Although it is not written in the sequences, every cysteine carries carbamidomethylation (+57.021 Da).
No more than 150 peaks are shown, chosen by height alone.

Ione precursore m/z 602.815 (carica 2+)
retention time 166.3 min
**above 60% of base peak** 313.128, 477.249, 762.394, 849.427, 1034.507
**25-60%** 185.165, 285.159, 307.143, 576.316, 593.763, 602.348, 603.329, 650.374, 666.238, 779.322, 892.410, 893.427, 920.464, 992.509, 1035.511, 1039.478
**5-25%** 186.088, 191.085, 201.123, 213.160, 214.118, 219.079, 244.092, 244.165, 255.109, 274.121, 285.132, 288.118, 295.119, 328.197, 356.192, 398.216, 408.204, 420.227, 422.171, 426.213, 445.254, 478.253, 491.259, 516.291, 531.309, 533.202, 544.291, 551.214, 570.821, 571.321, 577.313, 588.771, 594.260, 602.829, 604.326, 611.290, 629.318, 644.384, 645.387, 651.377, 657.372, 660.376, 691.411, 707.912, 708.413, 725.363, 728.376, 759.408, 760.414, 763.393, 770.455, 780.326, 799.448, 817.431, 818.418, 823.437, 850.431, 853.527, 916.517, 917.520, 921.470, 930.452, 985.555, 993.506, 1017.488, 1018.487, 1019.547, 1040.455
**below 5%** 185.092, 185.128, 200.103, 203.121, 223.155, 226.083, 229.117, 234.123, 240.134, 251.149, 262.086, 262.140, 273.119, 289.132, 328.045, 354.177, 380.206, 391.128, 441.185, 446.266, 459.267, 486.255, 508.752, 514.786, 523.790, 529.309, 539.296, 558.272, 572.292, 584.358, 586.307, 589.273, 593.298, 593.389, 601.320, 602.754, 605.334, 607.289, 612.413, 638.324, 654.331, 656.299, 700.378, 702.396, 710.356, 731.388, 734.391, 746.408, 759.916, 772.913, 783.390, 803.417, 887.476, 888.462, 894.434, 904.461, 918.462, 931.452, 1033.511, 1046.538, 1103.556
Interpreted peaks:
307.143,y2
420.227,y3
477.249,y4
576.316,y5
762.394,y6
849.427,y7
920.464,y8
1034.507,y9
356.192,b4
728.376,b7
289.132,y2-H2O
1017.488,y9-NH3
508.752,y9-H2O^2
611.290,b6-H2O
710.356,b7-H2O
328.197,a4
700.378,a7
255.109,int NAS-H2O
273.119,int NAS
478.253,y4 iso1
763.393,y6 iso1
850.431,y7 iso1
921.470,y8 iso1
1018.487,y9-NH3 iso1
1035.511,y9 iso1
Candidates, best first:
* AVNASWVGLCK (0.99)
PTMs: only the fixed ones
Molecular formula: C53H85N15O15S
Organism: Homo sapiens
Precursor neutral mass: 1203.615 Da

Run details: Sample species: Homo sapiens. Experimental condition: material: cell lysate tryptic digest; method: 1D RP UHPLC-MS/MS, 600 min gradient. Fragmentation mode: HCD.